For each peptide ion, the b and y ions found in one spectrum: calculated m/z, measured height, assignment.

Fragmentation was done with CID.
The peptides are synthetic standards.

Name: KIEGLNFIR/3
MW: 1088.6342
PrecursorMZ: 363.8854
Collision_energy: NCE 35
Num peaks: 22
144.605 4 y_2++
175.119 432 y_1
186.118 13 b_3++
214.629 3 b_4++
218.139 207 y_3++
242.186 46 b_2
271.171 220 b_5++
275.161 771 y_4++
288.203 539 y_2
328.192 325 b_6++
331.703 27 y_5++
371.229 136 b_3
401.727 292 b_7++
424.735 89 y_7++
428.250 515 b_4
435.271 999 y_3
458.269 30 b_8++
481.277 16 y_8++
541.334 546 b_5
549.314 403 y_4
655.377 174 b_6
802.446 14 b_7

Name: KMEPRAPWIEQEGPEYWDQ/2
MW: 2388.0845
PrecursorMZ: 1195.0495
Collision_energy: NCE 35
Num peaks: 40
389.185 18 b_3
448.183 13 y_3
486.238 1 b_4
611.246 19 y_4
619.821 1 b_10++
642.339 24 b_5
683.850 2 b_11++
713.376 35 b_6
740.289 2 y_5
748.372 38 b_12++
776.882 3 b_13++
810.429 8 b_7
825.409 5 b_14++
837.341 43 y_6
889.930 60 b_15++
894.363 90 y_7
952.434 6 y_15++
971.462 133 b_16++
996.508 51 b_8
1000.961 166 y_16++
1023.405 22 y_8
1064.501 225 b_17++
1065.482 56 y_17++
1109.592 102 b_9
1122.015 999 b_18++
1131.002 98 y_18++
1151.464 41 y_9
1238.635 142 b_10
1280.507 23 y_10
1366.694 62 b_11
1393.591 12 y_11
1495.736 211 b_12
1552.758 71 b_13
1579.670 2 y_12
1649.810 4 b_14
1676.723 32 y_13
1747.760 14 y_14
1778.853 40 b_15
1903.861 1 y_15
1941.916 17 b_16

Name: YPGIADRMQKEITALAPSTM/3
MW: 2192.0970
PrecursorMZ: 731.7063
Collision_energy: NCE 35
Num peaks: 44
251.106 37 y_2
261.123 5 b_2
318.145 5 b_3
338.138 6 y_3
387.201 3 b_7++
431.229 10 b_4
435.191 278 y_4
502.266 9 b_5
506.228 96 y_5
516.750 8 b_9++
580.798 16 b_10++
581.313 16 y_11++
617.293 39 b_6
619.312 74 y_6
645.319 21 b_11++
645.342 21 y_12++
690.349 44 y_7
701.861 27 b_12++
752.385 28 b_13++
773.394 13 b_7
787.903 80 b_14++
791.397 13 y_8
844.445 434 b_15++
846.426 17 y_15++
879.964 999 b_16++
881.945 98 y_16++
904.435 12 b_8
904.481 12 y_9
928.490 27 b_17++
938.487 11 y_17++
966.998 106 y_18++
972.006 249 b_18++
1015.524 24 y_19++
1022.530 274 b_19++
1032.493 31 b_9
1033.523 15 y_10
1160.588 8 b_10
1161.618 4 y_11
1289.631 1 b_11
1289.677 1 y_12
1402.715 2 b_12
1574.800 1 b_14
1687.884 1 b_15
1758.921 1 b_16

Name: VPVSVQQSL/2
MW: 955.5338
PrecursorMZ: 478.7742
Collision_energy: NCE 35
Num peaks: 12
197.128 65 b_2
219.134 667 y_2
296.197 249 b_3
347.193 862 y_3
383.229 111 b_4
482.297 11 b_5
574.320 40 y_5
610.356 505 b_6
661.352 329 y_6
738.414 999 b_7
760.420 9 y_7
825.446 840 b_8

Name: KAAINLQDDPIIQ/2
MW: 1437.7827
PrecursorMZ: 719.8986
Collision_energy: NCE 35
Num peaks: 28
200.139 1 b_2
260.160 250 y_2
271.176 11 b_3
306.197 1 b_6++
370.227 6 b_7++
373.245 5 y_3
384.261 96 b_4
470.297 293 y_4
485.254 7 b_9++
498.303 36 b_5
533.780 87 b_10++
585.324 59 y_5
590.322 293 b_11++
611.388 254 b_6
646.864 847 b_12++
700.351 82 y_6
739.446 140 b_7
828.410 146 y_7
854.473 112 b_8
941.494 55 y_8
969.500 429 b_9
1055.537 102 y_9
1066.553 39 b_10
1168.621 21 y_10
1179.637 999 b_11
1239.658 14 y_11
1292.721 932 b_12
1310.695 1 y_12

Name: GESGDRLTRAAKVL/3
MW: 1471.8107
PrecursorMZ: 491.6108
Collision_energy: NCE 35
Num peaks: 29
180.136 1 y_3++
187.071 54 b_2
231.170 84 y_2
251.173 1 y_5++
274.103 13 b_3
329.224 2 y_6++
331.125 2 b_4
359.265 5 y_3
379.748 39 y_7++
436.290 53 y_8++
446.152 80 b_5
486.746 6 b_9++
501.340 8 y_5
514.340 387 y_9++
522.265 7 b_10++
557.784 39 b_11++
571.854 7 y_10++
600.365 71 y_11++
602.253 11 b_6
621.831 999 b_12++
643.881 559 y_12++
657.441 159 y_6
671.365 589 b_13++
715.337 3 b_7
758.488 3 y_7
816.385 3 b_8
871.572 1 y_8
972.486 1 b_9
1114.560 1 b_11

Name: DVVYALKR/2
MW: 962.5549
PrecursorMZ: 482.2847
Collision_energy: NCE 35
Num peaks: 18
175.119 94 y_1
215.103 413 b_2
244.171 10 y_4++
303.214 75 y_2
314.171 210 b_3
325.703 196 y_5++
375.237 977 y_6++
395.229 1 b_7++
416.298 178 y_3
424.771 254 y_7++
477.234 1 b_4
487.335 374 y_4
548.271 56 b_5
650.398 999 y_5
661.356 34 b_6
749.467 456 y_6
789.451 3 b_7
848.535 1 y_7

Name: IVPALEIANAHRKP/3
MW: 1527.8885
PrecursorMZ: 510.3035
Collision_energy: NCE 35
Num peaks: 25
213.160 128 b_2
244.166 10 y_2
269.166 9 y_4++
310.213 19 b_3
361.706 83 y_6++
381.250 27 b_4
397.225 88 y_7++
400.267 21 y_3
453.767 185 y_8++
494.334 120 b_5
518.288 10 y_9++
565.322 56 b_11++
574.830 17 y_10++
608.363 55 y_5
610.349 18 y_11++
623.376 32 b_6
643.372 67 b_12++
658.875 999 y_12++
722.406 33 y_6
736.460 104 b_7
793.443 68 y_7
807.497 12 b_8
906.527 32 y_8
921.540 9 b_9
992.578 1 b_10